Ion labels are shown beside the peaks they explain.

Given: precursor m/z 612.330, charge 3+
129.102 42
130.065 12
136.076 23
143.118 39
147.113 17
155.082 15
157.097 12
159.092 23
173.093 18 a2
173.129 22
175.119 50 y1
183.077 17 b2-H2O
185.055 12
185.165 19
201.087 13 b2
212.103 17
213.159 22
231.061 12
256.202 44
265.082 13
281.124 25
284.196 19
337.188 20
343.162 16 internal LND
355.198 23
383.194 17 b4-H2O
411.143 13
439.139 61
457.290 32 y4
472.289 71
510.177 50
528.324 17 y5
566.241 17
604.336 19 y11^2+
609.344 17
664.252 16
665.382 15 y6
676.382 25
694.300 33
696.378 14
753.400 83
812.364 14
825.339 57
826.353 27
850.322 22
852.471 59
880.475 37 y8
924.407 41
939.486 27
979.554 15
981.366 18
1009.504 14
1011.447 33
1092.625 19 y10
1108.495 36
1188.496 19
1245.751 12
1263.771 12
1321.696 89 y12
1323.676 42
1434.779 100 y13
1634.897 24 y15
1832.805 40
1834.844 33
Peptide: EASILNDIVSQHAPGKR
How sure: 99%
Runners-up: none
Mods: none
Formula: C78H131N25O26
Calculated monoisotopic mass: 1833.9697 Da
Intensity explained: 26%
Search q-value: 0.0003
From protein: Heparanase (NEMVEDRAFT_v1g132247, A7SUG9)
Organism: Nematostella vectensis
Measured neutral mass: 1833.968 Da

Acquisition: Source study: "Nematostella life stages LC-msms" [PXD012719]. The sample was sourced from Nematostella vectensis. Proteins were digested with trypsin. The measurements were made on Q Exactive. Processing: isotope clusters collapsed and converted to charge 1; other peaks left as measured.